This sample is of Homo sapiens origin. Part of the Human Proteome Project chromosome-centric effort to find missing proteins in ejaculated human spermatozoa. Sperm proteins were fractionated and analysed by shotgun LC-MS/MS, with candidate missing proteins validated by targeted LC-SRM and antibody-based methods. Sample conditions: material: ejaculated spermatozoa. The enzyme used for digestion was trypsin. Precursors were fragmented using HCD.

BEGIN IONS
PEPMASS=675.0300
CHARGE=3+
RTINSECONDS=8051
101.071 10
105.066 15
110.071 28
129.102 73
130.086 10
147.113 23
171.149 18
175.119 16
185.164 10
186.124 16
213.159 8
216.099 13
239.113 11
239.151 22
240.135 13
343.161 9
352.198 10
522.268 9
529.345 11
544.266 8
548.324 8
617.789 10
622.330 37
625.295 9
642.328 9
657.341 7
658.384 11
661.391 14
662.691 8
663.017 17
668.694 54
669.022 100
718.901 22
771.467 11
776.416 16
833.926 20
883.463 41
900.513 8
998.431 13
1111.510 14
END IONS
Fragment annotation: 175.119 (y1) | 529.345 (y5) | 658.384 (y6) | 771.467 (y7) | 900.513 (y8) | 661.391 (y11++) | 718.901 (y12++) | 776.416 (y13++) | 833.926 (y14++) | 883.463 (y15++) | 239.151 (b2-H2O) | 240.135 (b2-NH3) | 617.789 (b10-NH3++) | 101.071 (a1) | 668.694 (precursor-H2O+++) | 669.022 (precursor-NH3+++) | 185.164 (internal IV-CO) | 213.159 (internal IV) | 110.071 (imm. H)
Sequence: QKVDDDRKHEIEAAIVR isolated at M+1 (confidence 0.90)
Mods: none
Formula: C85H144N28O29
From protein: Cullin-3 (CUL3, Q13618)
Location: 693-709
Organism: Homo sapiens